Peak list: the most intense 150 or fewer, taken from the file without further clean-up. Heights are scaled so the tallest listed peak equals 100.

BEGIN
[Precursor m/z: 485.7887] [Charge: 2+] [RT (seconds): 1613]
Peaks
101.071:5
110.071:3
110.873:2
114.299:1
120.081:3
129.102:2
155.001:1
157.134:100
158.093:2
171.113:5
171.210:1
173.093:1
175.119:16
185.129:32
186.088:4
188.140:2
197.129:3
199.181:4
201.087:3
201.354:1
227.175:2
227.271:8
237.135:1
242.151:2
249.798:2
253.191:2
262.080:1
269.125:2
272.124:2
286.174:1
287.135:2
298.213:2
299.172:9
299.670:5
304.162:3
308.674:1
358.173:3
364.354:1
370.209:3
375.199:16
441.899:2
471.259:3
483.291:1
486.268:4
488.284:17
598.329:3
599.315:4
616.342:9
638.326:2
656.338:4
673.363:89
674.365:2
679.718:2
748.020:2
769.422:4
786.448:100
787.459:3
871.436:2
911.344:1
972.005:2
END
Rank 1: AILGQLAER 99%
Mods: none
Elemental formula: C42H75N13O13
Backbone bonds with an ion: 7 of 8
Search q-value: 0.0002
Neutral mass: 969.563 Da
Termini: one end was not made by the enzyme
Residues the ladder does not order: A1-I2
Assigned peaks:
immonium Q 101.071
a2 157.134
y1-NH3 158.093
internal LG 171.113
internal AE-CO 173.093
y1 175.119
b2 185.129
internal GQ 186.088
internal IL-CO 199.181
internal AE 201.087
internal IL 227.175
internal QL 242.151
y2-NH3 287.135
b3 298.213
internal LGQ 299.172
y5-H2O²⁺ 299.670
y2 304.162
y5²⁺ 308.674
y3-NH3 358.173
internal GQLA 370.209
y3 375.199
y4-NH3 471.259
b5 483.291
y4 488.284
y5-H2O 598.329
y5-NH3 599.315
y5 616.342
y6-NH3 656.338
y6 673.363
y6 iso1 674.365
y7-NH3 769.422
y7 786.448

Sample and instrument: Enzyme: trypsin. Fragmentation | HCD.